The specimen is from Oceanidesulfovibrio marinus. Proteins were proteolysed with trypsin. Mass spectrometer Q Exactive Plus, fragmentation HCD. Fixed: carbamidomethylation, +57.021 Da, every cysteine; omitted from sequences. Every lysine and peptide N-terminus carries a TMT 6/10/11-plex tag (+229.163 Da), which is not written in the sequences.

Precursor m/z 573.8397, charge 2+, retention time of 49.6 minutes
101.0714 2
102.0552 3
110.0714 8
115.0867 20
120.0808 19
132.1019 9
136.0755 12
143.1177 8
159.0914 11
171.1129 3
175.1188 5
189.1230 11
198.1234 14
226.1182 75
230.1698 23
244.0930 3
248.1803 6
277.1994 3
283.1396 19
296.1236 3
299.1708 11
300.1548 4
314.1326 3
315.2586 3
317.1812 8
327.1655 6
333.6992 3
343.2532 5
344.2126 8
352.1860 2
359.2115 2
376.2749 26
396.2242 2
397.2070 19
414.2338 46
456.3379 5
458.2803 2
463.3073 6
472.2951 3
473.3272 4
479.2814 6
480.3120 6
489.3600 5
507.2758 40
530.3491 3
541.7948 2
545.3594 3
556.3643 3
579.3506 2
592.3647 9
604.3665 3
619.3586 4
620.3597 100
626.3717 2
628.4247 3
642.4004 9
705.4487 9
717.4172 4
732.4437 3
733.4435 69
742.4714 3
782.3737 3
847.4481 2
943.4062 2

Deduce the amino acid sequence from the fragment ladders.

A neutral mass of 1145.665 Da follows from the precursor at m/z 573.8397 with charge 2+.

y ladder, read from the C-terminal end, beginning with water plus a proton (19.018):
y1 132.1019: +113.0841 = L/I
y2 189.1230: +57.0211 = G
y3 317.1812: +128.0582 = Q
y4 414.2338: +97.0526 = P
Remaining mass between the last y ion and MH+: 732.44 = a gap of unknown composition

b series, read from the N-terminus, starting from a proton (1.007):
b1 344.2126: +343.2053 = N with the terminal +229.16
b2 507.2758: +163.0632 = Y
b3 620.3597: +113.0839 = L/I
b4 733.4435: +113.0838 = L/I

The match is the peptide NYLIPQGL. Its calculated mass is 1145.665 Da. The masses do not tell L from I, so that choice is not read from the ladders.

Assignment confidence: firm
Peak assignments: 132.1019 y1+, 189.1230 y2+, 317.1812 y3+, 414.2338 y4+, 344.2126 b1+, 507.2758 b2+, 620.3597 b3+, 733.4435 b4+, 171.1129 y2-H2O+, 299.1708 y3-H2O+, 300.1548 y3-NH3+, 396.2242 y4-H2O+, 397.2070 y4-NH3+, 479.2814 a2+, 592.3647 a3+, 705.4487 a4+, 198.1234 int PQ-CO, 226.1182 int PQ, 283.1396 int PQG, 101.0714 imm Q, 136.0755 imm Y, 230.1698 intact tag